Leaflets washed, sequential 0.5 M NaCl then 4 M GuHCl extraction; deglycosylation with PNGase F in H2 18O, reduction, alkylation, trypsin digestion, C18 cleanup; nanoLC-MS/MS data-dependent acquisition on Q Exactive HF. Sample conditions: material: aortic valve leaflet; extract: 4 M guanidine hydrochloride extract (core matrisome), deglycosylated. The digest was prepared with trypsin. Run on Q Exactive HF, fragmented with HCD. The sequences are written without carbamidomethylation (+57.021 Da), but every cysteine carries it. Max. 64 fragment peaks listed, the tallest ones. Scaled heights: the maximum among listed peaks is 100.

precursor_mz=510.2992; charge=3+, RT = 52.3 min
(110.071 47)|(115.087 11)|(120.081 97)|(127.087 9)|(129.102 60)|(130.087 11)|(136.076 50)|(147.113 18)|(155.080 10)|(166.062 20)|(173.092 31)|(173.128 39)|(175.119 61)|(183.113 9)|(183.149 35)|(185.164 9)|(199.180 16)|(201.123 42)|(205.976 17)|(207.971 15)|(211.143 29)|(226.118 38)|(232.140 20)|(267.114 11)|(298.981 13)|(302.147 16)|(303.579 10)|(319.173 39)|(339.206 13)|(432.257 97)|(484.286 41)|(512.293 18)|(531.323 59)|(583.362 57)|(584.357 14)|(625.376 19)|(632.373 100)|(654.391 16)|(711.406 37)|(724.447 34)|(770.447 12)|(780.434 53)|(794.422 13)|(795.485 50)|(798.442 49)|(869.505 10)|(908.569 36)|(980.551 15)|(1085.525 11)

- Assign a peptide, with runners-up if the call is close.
  RLDVVAGSVTVLSGR (prob. 0.99)

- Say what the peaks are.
  632.373 (y6), 432.257 (y4), 175.119 (y1), 531.323 (y5), 583.362 (b5), 780.434 (b8-18), 798.442 (b8), 201.123 (int VT), 484.286 (b4), 319.173 (y3), 173.128 (int VT-28), 711.406 (b7), 232.140 (y2), 302.147 (y3-17), 654.391 (b6), 980.551 (b10-18), 770.447 (a8), 183.113 (int VT-18), 127.087 (b2-17^2)

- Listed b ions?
  b4, b5, b6, b7 and b8.